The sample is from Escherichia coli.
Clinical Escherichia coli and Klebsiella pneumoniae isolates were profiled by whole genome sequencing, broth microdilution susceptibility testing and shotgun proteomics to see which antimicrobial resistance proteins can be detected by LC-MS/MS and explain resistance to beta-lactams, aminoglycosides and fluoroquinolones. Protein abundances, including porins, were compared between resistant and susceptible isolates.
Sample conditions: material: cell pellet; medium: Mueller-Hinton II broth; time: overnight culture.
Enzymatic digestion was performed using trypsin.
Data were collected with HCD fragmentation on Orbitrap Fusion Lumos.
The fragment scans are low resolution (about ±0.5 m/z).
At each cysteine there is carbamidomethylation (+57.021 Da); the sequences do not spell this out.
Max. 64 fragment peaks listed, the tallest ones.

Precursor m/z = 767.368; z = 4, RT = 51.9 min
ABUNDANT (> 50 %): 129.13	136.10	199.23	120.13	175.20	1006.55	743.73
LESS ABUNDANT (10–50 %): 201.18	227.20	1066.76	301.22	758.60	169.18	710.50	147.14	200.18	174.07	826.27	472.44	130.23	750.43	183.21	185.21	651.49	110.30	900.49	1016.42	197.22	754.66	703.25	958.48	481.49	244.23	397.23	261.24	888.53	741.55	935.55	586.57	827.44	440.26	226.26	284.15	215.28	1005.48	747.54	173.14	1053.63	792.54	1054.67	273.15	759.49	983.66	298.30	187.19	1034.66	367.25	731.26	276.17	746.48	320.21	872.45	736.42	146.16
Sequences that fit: {"HYM(+15.99)FHTKPEDLTDSERQEITAALW(+3.99)K": 0.85}
PTMs: oxidation on M3 and oxidation to kynurenine on W24
Formula: C135H204N36O44S
Share of listed intensity explained: 26%
Cleavages seen: 7 of 24
Protein match: S-adenosylmethionine decarboxylase proenzyme (speD, P0A7F7)
Position in protein: 226-250
Neutral mass: 3065.443 Da
Order not shown by the fragments: H1-Y2, M3-F4, H5-K7, E9-L11, T12-Q17, E18-W24
Identified fragments: 120.13 (imm. F) | 129.13 (y1-H2O) | 136.10 (imm. Y) | 147.14 (y1) | 273.15 (a2) | 298.30 (b4^2) | 301.22 (b2) | 320.21 (y2-NH3) | 481.49 (b7^2) | 826.27 (y14^2) | 935.55 (y8) | 1005.48 (y17^2) | 1053.63 (y18^2) | 1066.76 (b17^2)